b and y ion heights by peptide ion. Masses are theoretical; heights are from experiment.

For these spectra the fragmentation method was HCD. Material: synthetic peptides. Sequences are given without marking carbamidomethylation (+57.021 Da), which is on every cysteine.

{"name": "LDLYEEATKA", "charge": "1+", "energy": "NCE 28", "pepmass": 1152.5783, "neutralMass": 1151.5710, "mass": [218.150,229.118,319.198,342.202,390.235,505.266,519.277,634.308,648.320,763.351,811.383,834.388,924.467,935.436,1039.494,1063.531], "abundance": [30,16,32,77,80,36,92,53,65,83,32,90,100,72,8,32], "annotation": ["y_2","b_2","y_3","b_3","y_4","b_4","y_5","b_5","y_6","b_6","y_7","b_7","y_8","b_8","y_9","b_9"]}

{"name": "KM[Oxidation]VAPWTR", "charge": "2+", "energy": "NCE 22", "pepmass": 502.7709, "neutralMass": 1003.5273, "mass": [175.119,276.138,375.206,438.723,446.243,462.246,559.299,630.336,729.404,830.423,876.440], "abundance": [5,16,9,32,12,13,37,31,59,3,100], "annotation": ["y_1","b_2","b_3","y_7^2+","b_4","y_3","y_4","y_5","y_6","b_7","y_7"]}

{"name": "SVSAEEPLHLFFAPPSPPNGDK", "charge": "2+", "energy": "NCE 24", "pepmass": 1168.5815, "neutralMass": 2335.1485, "mass": [474.219,530.257,603.262,627.310,714.342,811.394,813.399,867.454,908.447,931.975,950.458,979.484,996.497,1032.015,1063.542,1075.531,1095.529,1126.553,1210.610,1273.621,1357.679,1386.705,1428.716,1523.764,1709.853,1733.901], "abundance": [2,3,5,42,3,7,3,17,100,13,17,16,2,4,18,8,3,11,9,15,16,11,78,8,17,9], "annotation": ["b_5","y_5","b_6","y_6","y_7","y_8","b_8","y_16^2+","y_9","y_17^2+","b_9","y_10","y_18^2+","y_19^2+","b_10","y_20^2+","b_21^2+","y_11","b_11","y_12","b_12","y_13","b_13","y_14","b_16","y_16"]}

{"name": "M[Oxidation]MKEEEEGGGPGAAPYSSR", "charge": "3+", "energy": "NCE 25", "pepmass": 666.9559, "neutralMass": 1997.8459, "mass": [175.119,279.083,305.153,340.672,349.183,453.227,481.738,512.246,519.199,538.760,547.710,596.236,609.299,624.747,660.266,665.263,680.336,695.784,751.373,794.306,796.845,808.395,860.892,869.358,905.448,912.874,923.349,962.469,1037.391,1094.413,1390.561], "abundance": [3,4,25,9,4,68,10,5,3,4,6,7,100,12,18,4,46,9,14,4,6,16,7,13,17,29,5,4,9,22,3], "annotation": ["y_1","b_2","y_5^2+","y_6^2+","y_3","y_9^2+","y_10^2+","y_4","b_9^2+","y_12^2+","b_10^2+","b_11^2+","y_5","b_12^2+","b_13^2+","b_5","y_6","b_14^2+","y_7","b_6","y_16^2+","y_8","y_17^2+","b_17^2+","y_9","b_18^2+","b_7","y_10","b_9","b_10","b_14"]}